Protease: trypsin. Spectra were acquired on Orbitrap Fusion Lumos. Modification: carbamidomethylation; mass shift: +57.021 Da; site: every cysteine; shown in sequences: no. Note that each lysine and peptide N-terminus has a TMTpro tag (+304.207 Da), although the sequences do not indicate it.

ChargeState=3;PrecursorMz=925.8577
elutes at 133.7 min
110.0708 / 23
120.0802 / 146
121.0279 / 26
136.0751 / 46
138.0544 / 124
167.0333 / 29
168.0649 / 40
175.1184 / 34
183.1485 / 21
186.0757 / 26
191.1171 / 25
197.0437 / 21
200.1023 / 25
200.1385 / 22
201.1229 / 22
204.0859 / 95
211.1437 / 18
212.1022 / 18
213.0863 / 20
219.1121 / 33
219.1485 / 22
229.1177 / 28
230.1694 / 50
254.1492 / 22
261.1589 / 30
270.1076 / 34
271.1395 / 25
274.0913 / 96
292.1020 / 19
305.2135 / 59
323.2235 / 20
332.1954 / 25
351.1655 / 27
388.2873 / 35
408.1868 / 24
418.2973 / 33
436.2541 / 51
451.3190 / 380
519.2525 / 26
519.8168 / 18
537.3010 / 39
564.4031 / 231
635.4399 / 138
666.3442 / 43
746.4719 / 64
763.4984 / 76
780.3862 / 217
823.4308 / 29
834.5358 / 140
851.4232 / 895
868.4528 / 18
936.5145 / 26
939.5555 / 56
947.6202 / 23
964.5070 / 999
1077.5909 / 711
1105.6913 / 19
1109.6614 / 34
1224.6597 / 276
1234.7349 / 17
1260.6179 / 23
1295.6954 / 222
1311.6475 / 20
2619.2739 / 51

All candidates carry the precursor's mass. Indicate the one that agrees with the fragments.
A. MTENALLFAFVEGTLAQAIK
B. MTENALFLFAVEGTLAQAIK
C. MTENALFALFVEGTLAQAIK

A

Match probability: 99%
Matched peaks: immonium F 120.08; internal FA-CO 191.12; internal AQ 200.10; internal VE-CO 201.12; internal FA 219.11; internal VE 229.12; internal LF 261.16; internal AQA 271.14; tag ion 305.21; internal LFA 332.20; b1 436.25; y1 451.32; b2 537.30; y2 564.40; y3 635.44; b3 666.34; y4-NH3 746.47; y4 763.50; b4 780.39; a5 823.43; y5 834.54; b5 851.42; a6 936.51; y6 947.62; b6 964.51; b7 1077.59; y8 1105.69; b8 1224.66; y9 1234.73; b9 1295.70